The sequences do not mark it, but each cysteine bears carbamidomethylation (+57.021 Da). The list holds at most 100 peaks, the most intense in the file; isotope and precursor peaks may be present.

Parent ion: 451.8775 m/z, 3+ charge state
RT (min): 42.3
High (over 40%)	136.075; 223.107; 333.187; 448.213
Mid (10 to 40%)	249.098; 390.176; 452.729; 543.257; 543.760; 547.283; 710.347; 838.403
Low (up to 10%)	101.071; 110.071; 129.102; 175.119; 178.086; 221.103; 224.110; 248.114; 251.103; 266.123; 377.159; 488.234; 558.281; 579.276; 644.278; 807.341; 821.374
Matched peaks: 175.119 y1, 333.187 y3, 448.213 y4, 547.283 y5, 710.347 y6, 838.403 y7, 488.234 y8++, 251.103 b2, 644.278 b5, 807.341 b6, 821.374 y7-NH3, 543.257 y9-H2O++, 223.107 a2, 266.123 QH internal, 101.071 imm Q, 110.071 imm H, 136.075 imm Y, 224.110 a2 M+1, 543.760 y9-H2O++ M+1
Match: SYQHQYVDGTR, 0.99
Calculated mass: 1352.6109 Da | Intensity explained: 81% | Bonds covered: 8 of 10 | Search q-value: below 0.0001 | Species: Pseudomonas putida | Observed mass: 1352.611 Da | Residues the ladder does not order: S1-Y2, G9-T10

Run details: The sample was taken from Pseudomonas putida KT2440. Experimental condition: strain: PaW85 (KT2440 isogenic); material: whole cells; genotype: rluA deletion; medium: M9 glucose + casamino acids; time: mid-log phase. Cleaved with trypsin. Measured on LTQ Orbitrap XL.